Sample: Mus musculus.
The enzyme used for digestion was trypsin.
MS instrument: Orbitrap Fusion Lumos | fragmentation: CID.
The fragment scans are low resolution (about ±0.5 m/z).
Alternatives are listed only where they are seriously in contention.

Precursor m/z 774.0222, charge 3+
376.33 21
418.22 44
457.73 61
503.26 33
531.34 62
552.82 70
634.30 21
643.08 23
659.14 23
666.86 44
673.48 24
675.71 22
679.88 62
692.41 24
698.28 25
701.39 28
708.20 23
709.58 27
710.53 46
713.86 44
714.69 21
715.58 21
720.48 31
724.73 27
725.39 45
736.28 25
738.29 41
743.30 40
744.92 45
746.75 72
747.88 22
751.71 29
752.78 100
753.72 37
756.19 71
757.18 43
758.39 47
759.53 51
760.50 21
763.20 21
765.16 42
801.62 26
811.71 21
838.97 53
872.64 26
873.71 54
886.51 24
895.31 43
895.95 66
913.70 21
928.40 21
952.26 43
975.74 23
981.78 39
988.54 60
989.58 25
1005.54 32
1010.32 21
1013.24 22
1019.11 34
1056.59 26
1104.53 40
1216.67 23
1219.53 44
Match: [+229.1629]-N[+0.9840]GEGDAC[+57.0215]AVDIDGDGILNER - 0.75
Peak annotations: 418.22 = y3, 531.34 = y4 or b3, 666.86 = b11^2, 701.39 = y6, 724.73 = b12^2, 752.78 = b13^2, 801.62 = b14-H2O^2, 838.97 = b15^2, 886.51 = b16-H2O^2 or y17-H2O^2, 895.31 = y17^2 or b16^2, 952.26 = b17^2, 988.54 = y9, 989.58 = y9 M+1, 1005.54 = b8, 1104.53 = b9, 1216.67 = y11, 1219.53 = b10